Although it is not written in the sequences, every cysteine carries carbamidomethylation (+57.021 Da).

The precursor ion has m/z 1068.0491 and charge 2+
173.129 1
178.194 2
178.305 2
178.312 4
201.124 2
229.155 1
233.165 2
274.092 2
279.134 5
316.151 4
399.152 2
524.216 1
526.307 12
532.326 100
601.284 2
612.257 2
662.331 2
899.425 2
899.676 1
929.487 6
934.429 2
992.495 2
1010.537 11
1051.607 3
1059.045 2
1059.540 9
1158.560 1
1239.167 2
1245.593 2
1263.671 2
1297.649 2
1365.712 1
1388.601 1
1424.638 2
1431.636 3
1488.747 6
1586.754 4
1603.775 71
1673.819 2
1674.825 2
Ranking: {"DSGFREIENKAIQDPRLF": 0.60, "none of these": 0.40}
Peaks accounted for: 532.326 y4+, 934.429 b8+, 1010.537 y17++, 1059.045 precursor-H2O++, 1059.540 precursor-NH3++, 1158.560 b10-H2O+, 1488.747 b13+, 1586.754 b14-NH3+, 1603.775 b14+

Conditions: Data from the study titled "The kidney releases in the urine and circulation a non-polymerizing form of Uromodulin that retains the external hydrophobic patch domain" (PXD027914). The sample was sourced from Homo sapiens. Conditions of this sample: method: Orbitrap Fusion Lumos, chymotrypsin digest, EThcD. Enzyme: chymotrypsin. Fragmentation type: HCD.